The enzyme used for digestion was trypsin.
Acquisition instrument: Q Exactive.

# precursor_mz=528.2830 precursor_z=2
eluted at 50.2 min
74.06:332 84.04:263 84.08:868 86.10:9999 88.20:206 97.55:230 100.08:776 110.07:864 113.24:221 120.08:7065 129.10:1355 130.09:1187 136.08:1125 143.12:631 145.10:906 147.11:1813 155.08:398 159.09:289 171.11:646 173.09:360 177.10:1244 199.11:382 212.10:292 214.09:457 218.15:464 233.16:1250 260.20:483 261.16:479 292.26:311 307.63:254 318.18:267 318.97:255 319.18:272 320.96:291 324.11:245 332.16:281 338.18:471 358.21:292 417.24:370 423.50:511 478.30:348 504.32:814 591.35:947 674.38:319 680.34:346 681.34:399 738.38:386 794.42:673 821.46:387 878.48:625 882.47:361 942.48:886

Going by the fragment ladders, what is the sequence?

Precursor m/z 528.2830 at 2+ works out to 1054.551 Da neutral mass.

The y series goes from the C-terminus, and its starting value is water plus a proton (19.018):
y1 147.11: +128.09 = K
y2 260.20: +113.09 = L/I
y4 504.32: +244.12 = a gap that could be F + P, or L/I + M
y5 591.35: +87.03 = S
y6 738.38: +147.03 = M(+15.99)
y8 942.48: +204.10 = a gap that could be F + G
Gap between the last y ion and the whole peptide (MH+): 113.08 = L/I

b-ion ladder, read starting at the N-terminus, from a single proton (1.007):
b2 171.11: +170.10 = a gap that could be A + V, or G + L/I
b3 318.18: +147.07 = F

From b 171.11, y 942.48 and the neutral mass: 57.02 = G

That gives LGFM[Oxidation]S[gap 244.12]LK; these steps do not settle the rest. Read L as L or I.

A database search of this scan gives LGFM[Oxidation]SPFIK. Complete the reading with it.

PF accounts for the 244.12 gap (calc. 244.121).
The whole peptide comes to 1054.552 Da, against 1054.551 measured.

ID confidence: very high, 99%
Identified fragments: immonium L/I 86.10; immonium F 120.08; y1 147.11; y1-H2O 129.10; FI-CO internal 233.16; y1-NH3 130.09; y5 591.35; y8 942.48; immonium K-NH3 84.08; y4 504.32; b2 171.11; a2 143.12; y8-CH4SO 878.48; y2 260.20; FI internal 261.16; y6 738.38; y6-CH4SO 674.38; PFI internal 358.21; SPF internal 332.16; b3 318.18